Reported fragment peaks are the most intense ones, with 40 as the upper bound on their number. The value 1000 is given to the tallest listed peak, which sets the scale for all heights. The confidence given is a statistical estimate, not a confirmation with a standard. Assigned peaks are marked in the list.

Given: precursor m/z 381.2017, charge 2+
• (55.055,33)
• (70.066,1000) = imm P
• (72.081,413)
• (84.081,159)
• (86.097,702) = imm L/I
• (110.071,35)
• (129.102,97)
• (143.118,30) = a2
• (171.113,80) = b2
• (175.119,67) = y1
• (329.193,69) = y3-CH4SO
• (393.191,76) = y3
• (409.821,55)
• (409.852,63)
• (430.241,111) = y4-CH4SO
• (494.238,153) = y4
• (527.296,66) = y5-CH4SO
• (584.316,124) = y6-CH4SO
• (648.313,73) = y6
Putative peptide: LGPTAM(+15.99)R 99%
Mods: oxidation on M6
Mass error: -1.7 ppm
Matched intensity: 75%
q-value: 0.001
Neutral mass: 760.389 Da
Termini: one end was not made by the enzyme

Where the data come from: Sample origin: Homo sapiens. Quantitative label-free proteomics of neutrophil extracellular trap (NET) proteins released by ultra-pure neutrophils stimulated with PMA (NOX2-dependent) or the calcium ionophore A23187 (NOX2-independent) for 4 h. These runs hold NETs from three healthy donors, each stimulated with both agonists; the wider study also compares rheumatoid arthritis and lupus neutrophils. Sample details: material: neutrophil extracellular trap proteins (nuclease-released); treatment: A23187 (calcium ionophore); dose: 3.8 µM; time: 4 h stimulation; medium: RPMI 1640 with 2% human AB serum. The enzyme used for digestion was trypsin. Run on Q Exactive.